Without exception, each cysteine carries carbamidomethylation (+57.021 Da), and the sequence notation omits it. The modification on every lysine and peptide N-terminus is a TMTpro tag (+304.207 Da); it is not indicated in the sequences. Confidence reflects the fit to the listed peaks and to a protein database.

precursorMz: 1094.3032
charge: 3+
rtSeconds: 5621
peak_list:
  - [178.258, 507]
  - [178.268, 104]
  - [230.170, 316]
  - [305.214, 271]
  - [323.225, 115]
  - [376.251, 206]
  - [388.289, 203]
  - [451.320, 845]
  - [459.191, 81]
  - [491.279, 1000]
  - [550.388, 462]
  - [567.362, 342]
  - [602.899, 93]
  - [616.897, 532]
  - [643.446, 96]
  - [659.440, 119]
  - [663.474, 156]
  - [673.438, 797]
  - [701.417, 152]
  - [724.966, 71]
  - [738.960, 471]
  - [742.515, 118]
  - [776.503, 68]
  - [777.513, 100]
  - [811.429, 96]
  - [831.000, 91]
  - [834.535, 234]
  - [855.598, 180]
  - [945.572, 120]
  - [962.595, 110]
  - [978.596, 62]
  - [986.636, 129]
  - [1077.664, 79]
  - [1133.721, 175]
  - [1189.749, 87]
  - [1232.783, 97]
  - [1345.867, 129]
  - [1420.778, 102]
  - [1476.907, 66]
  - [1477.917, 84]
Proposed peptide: ADPIKVLMPSLSPTMEQGNIVK (prob. 0.99)
Elemental formula: C128[13C]21H253N29[15N]6O41S2
Error: +3.7 ppm
Matched intensity: 80%
Protein's organism: Mus musculus
Neutral mass: 3279.888 Da
Stretches of unproven order: P3-I4, P9-S10, L11-S12, P13-E16
Explained peaks: 305.214 is whole tag; 376.251 is b1; 451.320 is y1; 459.191 is internal-PTME; 491.279 is b2; 550.388 is y2; 567.362 is b5^2; 616.897 is b6^2; 643.446 is internal-PIK; 663.474 is y3; 673.438 is b7^2; 701.417 is b4; 738.960 is b8^2; 742.515 is internal-PIKV; 776.503 is internal-KVLM; 777.513 is y4; 831.000 is b10^2; 834.535 is y5; 855.598 is internal-PIKVL; 945.572 is y6-NH3; 962.595 is y6; 986.636 is internal-PIKVLM; 1133.721 is b5; 1232.783 is b6; 1345.867 is b7; 1420.778 is y10; 1476.907 is b8; 1477.917 is b8 iso1

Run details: Species sampled: Mus musculus. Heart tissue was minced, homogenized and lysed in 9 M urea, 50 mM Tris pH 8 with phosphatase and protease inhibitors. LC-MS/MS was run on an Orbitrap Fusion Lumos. Experimental condition: material: heart. The peptides come from proteins digested with trypsin. Spectra from Orbitrap Fusion Lumos, fragmentation method HCD.